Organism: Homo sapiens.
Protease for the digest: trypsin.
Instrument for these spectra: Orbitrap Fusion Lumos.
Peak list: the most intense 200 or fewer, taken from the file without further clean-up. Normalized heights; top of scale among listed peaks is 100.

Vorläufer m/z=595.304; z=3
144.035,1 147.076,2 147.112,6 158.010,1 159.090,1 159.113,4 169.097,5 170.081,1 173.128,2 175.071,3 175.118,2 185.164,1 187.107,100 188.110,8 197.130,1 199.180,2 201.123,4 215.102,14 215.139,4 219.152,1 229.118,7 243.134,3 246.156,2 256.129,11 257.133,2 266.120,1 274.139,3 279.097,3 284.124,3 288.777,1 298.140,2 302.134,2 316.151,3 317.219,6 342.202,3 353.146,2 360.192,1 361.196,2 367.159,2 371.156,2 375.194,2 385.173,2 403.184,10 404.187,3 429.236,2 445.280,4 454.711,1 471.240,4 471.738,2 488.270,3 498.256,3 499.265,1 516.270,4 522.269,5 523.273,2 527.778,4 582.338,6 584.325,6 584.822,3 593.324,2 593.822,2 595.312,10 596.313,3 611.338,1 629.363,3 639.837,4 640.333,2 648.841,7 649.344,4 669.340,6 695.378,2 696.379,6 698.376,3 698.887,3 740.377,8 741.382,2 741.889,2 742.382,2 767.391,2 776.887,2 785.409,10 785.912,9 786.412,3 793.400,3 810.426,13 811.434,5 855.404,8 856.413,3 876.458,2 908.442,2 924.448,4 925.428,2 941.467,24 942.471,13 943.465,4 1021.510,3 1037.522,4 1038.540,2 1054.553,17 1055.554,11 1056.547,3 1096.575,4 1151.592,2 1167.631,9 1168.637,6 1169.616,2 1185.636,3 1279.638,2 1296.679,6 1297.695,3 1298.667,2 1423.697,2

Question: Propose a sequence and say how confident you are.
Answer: DVSSVELLMNNHQGIK
Probability: 0.99
Next best: nothing close

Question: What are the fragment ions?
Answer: 187.11 [a2+]; 941.47 [y8+]; 1054.55 [y9+]; 215.10 [b2+]; 810.43 [y7+]; 942.47 [y8+ iso1]; 1055.55 [y9+ iso1]; 785.41 [y14++]; 403.18 [int. SSVE]; 1167.63 [y10+]; 785.91 [y14++ iso1]; 188.11 [a2+ iso1]; 229.12 [int. VE]; 648.84 [y11++]; 147.11 [y1+]; 1296.68 [y11+]; 317.22 [y3+]; 1168.64 [y10+ iso1]; 582.34 [y5+]; 696.38 [y6+]; 584.33 [y10++]; 811.43 [y7+ iso1]; 445.28 [y4+]; 159.11 [y3++]; 649.34 [y11++ iso1]; 1037.52 [y9-NH3+]; 201.12 [int. VE-CO]; 215.14 [int. EL-CO]; 471.24 [y8++]; 527.78 [y9++]; 639.84 [y11-H2O++]; 924.45 [y8-NH3+]; 243.13 [int. EL]; 316.15 [int. SVE]; 786.41 [y14++ iso2]; 274.14 [a3+]; 793.40 [y7-NH3+]; 698.38 [y12++]; 404.19 [int. SSVE iso1]; 342.20 [int. VEL]; 284.12 [b3-H2O+]; 175.07 [int. SS]; 584.82 [y10++ iso1]; 640.33 [y11-H2O++ iso1]; 302.13 [b3+]; 371.16 [b4-H2O+]; 1279.64 [y11-NH3+]; 429.24 [int. SVEL]; 776.89 [y14-NH3++]; 298.14 [int. SVE-H2O]; 471.74 [y8++ iso1]; 147.08 [int. SS-CO]

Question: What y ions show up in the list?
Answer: y1, y3, y4, y5, y6, y7, y8, y9, y10, y11, y12 and y14.

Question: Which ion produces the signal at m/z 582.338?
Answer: m/z 582.338: y5+, the last 5 residues (HQGIK), charge 1+.

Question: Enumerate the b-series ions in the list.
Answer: b2 and b3.

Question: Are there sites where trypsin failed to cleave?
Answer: It has none.